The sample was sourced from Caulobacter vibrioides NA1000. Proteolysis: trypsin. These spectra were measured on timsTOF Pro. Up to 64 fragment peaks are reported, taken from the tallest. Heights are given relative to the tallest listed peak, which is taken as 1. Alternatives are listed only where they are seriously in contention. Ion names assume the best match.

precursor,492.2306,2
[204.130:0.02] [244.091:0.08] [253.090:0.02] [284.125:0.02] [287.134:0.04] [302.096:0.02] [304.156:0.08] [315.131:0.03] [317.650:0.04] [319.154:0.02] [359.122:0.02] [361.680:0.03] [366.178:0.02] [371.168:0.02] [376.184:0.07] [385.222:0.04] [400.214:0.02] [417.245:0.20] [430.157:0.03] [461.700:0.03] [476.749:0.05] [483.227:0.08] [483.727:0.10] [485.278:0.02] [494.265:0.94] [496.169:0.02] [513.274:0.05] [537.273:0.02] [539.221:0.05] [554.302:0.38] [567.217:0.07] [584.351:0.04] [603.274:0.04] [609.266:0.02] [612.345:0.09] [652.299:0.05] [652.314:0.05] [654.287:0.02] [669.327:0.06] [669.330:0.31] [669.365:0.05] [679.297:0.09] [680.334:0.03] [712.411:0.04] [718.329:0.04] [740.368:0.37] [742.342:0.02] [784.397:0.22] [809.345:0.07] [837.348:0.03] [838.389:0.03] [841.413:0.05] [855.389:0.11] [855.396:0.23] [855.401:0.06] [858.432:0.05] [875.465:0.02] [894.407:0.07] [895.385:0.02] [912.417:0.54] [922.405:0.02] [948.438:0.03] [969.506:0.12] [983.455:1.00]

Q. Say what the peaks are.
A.
b3: 244.091
y2-NH3: 287.134
DAD internal: 302.096
b4: 315.131
GDAD internal: 359.122
y6-H2O²⁺: 361.680
DHI internal: 366.178
y3-NH3: 400.214
y3: 417.245
b5: 430.157
prec-H2O²⁺: 483.227
y4-NH3: 537.273
a6: 539.221
y4: 554.302
b6: 567.217
y5-NH3: 652.299
y5: 669.330
y6: 740.368
b8: 809.345
y7: 855.396
y8-H2O: 894.407
y8-NH3: 895.385
y8: 912.417
prec: 983.455

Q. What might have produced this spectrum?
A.
#1 AGDADHIER [0.99]